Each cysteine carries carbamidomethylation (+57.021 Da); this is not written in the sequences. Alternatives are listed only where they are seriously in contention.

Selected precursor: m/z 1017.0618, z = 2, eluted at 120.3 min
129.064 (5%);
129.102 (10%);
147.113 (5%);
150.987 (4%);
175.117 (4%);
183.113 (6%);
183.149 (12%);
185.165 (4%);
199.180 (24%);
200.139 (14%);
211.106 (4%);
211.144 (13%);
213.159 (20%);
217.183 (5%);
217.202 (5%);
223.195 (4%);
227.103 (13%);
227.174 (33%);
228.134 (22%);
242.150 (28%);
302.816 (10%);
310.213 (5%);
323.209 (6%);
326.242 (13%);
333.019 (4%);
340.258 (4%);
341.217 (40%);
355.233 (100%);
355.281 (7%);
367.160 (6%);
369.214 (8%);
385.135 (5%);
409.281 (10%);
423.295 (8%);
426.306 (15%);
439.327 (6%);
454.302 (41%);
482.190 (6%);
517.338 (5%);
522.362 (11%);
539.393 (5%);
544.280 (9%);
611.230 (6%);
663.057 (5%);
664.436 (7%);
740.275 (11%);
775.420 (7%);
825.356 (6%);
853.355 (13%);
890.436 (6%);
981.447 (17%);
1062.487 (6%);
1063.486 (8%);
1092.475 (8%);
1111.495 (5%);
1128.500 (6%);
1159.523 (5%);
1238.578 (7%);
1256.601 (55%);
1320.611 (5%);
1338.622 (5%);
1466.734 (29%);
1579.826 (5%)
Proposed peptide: ILQVLPLPPGDDEELKEK 99%
Molecular formula: C92H153N21O30
Mass error: -0.1 ppm
Explained intensity: 70%
Cleavages seen: 11 of 17
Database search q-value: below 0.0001
Species: Proteus mirabilis
Neutral mass: 2032.109 Da
Residues the ladder does not order: G10-D11, L15-E17
Matched peaks: {"b3": 355.23, "y11": 1256.60, "b4": 454.30, "int(LQV)": 341.22, "b2": 227.17, "y13": 1466.73, "int(LQ)": 242.15, "a2": 199.18, "int(QV)": 228.13, "int(VL)": 213.16, "a4": 426.31, "int(QV-28)": 200.14, "int(LP)": 211.14, "int(LP-28)": 183.15, "y1-18": 129.10, "int(VLPL)": 423.30, "b6": 664.44, "y6": 775.42, "y11-18": 1238.58, "int(PPGDDE)": 611.23, "y7": 890.44, "int(PPGD)": 367.16, "int(PPGDD)": 482.19, "y9": 1062.49, "y1": 147.11, "int(VLP)": 310.21, "y4": 517.34, "int(PGDD)": 385.14, "y14": 1579.83, "int(VL-28)": 185.17}

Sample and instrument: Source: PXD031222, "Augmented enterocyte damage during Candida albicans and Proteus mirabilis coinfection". The study's record names Candida albicans and Proteus mirabilis HI4320. Experimental condition: strain: HI4320; medium: KBM cell culture medium; treatment: none (unconditioned medium); time: 5 h. Enzyme: trypsin. The mass spectrometer was Q Exactive HF.